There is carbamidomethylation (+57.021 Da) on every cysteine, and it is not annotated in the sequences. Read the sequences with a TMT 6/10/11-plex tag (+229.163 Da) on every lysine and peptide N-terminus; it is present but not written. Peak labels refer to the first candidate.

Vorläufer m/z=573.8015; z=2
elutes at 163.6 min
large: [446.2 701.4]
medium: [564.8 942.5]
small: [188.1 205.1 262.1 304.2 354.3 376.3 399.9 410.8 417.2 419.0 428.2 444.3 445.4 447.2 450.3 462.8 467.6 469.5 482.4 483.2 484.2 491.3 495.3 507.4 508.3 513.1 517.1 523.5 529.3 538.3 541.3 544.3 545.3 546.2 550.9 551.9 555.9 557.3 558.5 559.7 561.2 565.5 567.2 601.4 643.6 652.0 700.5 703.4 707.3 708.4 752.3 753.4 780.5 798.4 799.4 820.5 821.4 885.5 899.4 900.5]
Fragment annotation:
mz,ion
205.1,y1
262.1,y2
428.2,y4-H2O
444.3,b2
446.2,y4
447.2,y4 13C
564.8,precursor-H2O++
701.4,b5
885.5,b7
942.5,b8
Peptide call: LTEGAPSGW (99%)
Modifications: only the fixed ones
Molecular formula: C49[13C]4H80N11[15N]O16
Mass error: -3.1 ppm
Matched intensity: 64%
Cleavages seen: 4 of 8
Protein match: NHL repeat containing 2 (Nhlrc2, A0ABK0M4I3)
Location: 627-635
Taxon: Rattus norvegicus
Measured neutral mass: 1145.588 Da
Cleavage: one end was not made by the enzyme
Stretches of unproven order: L1-T2, E3-A5, P6-S7

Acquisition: organism=Rattus norvegicus. Liver homogenised, or plasma depleted of six abundant proteins; SDS denaturation, TCEP/iodoacetamide, acetone precipitation, trypsin/LysC digest, TMT labelling, high-pH reversed-phase fractionation into 8 fractions; nanoLC C18 75 cm, Orbitrap Fusion Lumos SPS-MS3. The protein sample was treated with trypsin for digestion. Fragmentation: CID; instrument: Orbitrap Fusion Lumos. Low-resolution MS/MS; allow 0.5 m/z on fragment masses.